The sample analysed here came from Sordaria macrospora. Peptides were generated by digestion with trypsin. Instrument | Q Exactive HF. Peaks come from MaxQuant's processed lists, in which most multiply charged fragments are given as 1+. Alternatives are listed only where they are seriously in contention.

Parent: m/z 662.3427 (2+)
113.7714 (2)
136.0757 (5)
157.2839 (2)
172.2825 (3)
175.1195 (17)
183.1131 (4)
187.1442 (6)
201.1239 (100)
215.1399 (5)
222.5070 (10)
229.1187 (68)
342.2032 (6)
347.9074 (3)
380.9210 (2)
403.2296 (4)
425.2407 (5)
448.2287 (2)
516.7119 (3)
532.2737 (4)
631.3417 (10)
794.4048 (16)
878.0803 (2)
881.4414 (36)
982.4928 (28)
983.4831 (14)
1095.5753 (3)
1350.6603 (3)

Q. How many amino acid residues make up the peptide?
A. 11 residues long.

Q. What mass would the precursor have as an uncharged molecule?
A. 1322.671 Da, the result of (m/z minus 1.00728) times 2.

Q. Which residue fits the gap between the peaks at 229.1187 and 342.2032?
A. A residue mass of 113.0841, that of leucine or isoleucine (L/I), matches the observed gap of 113.0845.

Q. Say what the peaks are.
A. 175.1195 = y1 +R, 403.2296 = y3 +VE, 532.2737 = y4 +E, 631.3417 = y5 +V, 794.4048 = y6 +Y, 881.4414 = y7 +S, 982.4928 = y8 +T, 1095.5753 = y9 +L, 229.1187 = b2 +DL, 342.2032 = b3 +L, 425.2407 = b4-H2O, 201.1239 = a2, 187.1442 = internal LT-CO, 215.1399 = internal LT, 136.0757 = imm Y

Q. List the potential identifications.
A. DLLTSYVEVER [very strong]

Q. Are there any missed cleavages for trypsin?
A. No.

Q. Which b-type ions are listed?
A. b2 and b3.